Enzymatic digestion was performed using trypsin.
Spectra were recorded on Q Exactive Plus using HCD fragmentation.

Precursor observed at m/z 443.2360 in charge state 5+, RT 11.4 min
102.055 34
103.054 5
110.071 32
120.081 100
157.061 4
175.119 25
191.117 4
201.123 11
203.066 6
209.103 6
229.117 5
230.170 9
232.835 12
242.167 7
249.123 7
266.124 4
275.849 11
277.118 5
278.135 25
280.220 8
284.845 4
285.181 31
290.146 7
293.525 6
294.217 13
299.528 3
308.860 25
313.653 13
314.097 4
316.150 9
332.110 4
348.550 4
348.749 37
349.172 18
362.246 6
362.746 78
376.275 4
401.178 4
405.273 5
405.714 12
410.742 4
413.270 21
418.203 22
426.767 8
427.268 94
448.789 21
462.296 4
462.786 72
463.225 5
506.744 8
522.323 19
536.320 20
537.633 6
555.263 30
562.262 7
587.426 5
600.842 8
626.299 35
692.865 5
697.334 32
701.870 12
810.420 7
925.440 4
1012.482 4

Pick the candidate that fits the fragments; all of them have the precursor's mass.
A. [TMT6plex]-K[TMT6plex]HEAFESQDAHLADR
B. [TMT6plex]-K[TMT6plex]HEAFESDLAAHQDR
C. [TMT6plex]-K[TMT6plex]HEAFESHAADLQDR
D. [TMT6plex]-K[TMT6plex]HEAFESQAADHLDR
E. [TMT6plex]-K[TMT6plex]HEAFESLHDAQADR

Pick B, [TMT6plex]-K[TMT6plex]HEAFESDLAAHQDR. Compare the matched b and y ions: 16 for A, 26 for B, 17 for C, 16 for D and 16 for E.

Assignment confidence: confident, 99%
Annotated peaks:
102.055: E immonium
110.071: H immonium
120.081: F immonium
175.119: y1
201.123: internal DL-28
203.066: internal SD
209.103: internal AH
229.117: internal DL
230.170: tag ion
242.167: b2(3+)
249.123: internal FE-28
266.124: internal HQ
277.118: internal FE
278.135: y4(2+)
285.181: b3(3+)
290.146: y2
294.217: b1(2+)
308.860: b4(3+)
313.653: y5(2+)
314.097: internal ESD-18
316.150: internal SDL
332.110: internal ESD
349.172: y6(2+)
362.746: b2(2+)
401.178: y3-17
405.714: y7(2+)
418.203: y3
427.268: b3(2+)
462.786: b4(2+)
463.225: y8(2+)
506.744: y9(2+)
536.320: b5(2+)
555.263: y4
562.262: y10-18(2+)
587.426: b1
600.842: b6(2+)
626.299: y5
692.865: b8-18(2+)
697.334: y6
701.870: b8(2+)
810.420: y7
925.440: y8
1012.482: y9